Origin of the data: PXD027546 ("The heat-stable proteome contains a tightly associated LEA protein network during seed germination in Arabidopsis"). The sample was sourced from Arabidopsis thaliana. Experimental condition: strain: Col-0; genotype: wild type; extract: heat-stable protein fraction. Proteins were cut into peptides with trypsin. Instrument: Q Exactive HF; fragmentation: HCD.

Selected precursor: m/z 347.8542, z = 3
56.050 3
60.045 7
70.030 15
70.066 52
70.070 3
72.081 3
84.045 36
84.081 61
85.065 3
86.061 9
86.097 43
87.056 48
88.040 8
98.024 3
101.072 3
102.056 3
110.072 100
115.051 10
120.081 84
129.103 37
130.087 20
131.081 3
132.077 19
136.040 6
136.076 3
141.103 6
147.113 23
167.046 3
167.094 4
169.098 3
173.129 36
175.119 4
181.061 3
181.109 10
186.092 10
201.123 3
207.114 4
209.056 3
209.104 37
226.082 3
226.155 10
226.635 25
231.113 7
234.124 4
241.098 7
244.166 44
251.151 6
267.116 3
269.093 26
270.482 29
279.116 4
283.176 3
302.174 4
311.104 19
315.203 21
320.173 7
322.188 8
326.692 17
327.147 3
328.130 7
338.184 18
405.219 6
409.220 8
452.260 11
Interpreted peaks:
147.11  y1 +K
244.17  y2 +P
315.20  y3 +A
452.26  y4 +H
226.64  y4++
283.18  y5++ +I
326.69  y6++ +S
129.10  y1-H2O
130.09  y1-NH3
226.16  y2-H2O
226.08  b2-NH3
87.06  a1
141.10  internal-AP-CO
169.10  internal-AP
173.13  internal-SI-CO
181.11  internal-HA-CO
201.12  internal-SI
209.10  internal-HA
251.15  internal-IH
320.17  internal-SIH-H2O
322.19  internal-IHA
338.18  internal-SIH
409.22  internal-SIHA
60.05  Imm-S
70.07  Imm-P
84.05  Imm-Q-NH3
84.08  Imm-K-NH3
86.10  Imm-L/I
101.07  Imm-Q
110.07  Imm-H
120.08  Imm-F
Call: NQFSIHAPK
Match confidence: firm
PTMs: none
Elemental formula: C47H72N14O13
Calculated mass: 1040.5403 Da
Intensity explained: 77%
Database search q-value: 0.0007
Stretches of unproven order: N1-F3